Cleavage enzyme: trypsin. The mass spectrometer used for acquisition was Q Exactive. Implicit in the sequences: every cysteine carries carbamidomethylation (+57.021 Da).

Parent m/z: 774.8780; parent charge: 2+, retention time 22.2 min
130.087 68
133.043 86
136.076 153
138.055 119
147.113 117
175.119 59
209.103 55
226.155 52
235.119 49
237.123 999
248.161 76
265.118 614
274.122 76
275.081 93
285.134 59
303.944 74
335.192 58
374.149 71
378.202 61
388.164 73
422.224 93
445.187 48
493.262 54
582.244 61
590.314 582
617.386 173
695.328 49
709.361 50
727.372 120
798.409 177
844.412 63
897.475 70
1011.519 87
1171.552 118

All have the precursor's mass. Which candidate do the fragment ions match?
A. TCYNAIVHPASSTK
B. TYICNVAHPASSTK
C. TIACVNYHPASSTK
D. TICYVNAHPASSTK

Pick B, TYICNVAHPASSTK.

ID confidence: 99%
Fragment annotation: y1-NH3 (130.087); imm(C(cam)) (133.043); imm(Y) (136.076); y1 (147.113); internal AH (209.103); internal HP (235.119); a2 (237.123); y2 (248.161); b2 (265.118); internal IC (274.122); internal CN (275.081); y3 (335.192); internal CNV (374.149); b3 (378.202); internal ICN (388.164); y4 (422.224); internal CNVA (445.187); y5 (493.262); y6 (590.314); y7-H2O (709.361); y7 (727.372); y8 (798.409); y9 (897.475); y10 (1011.519); y11 (1171.552)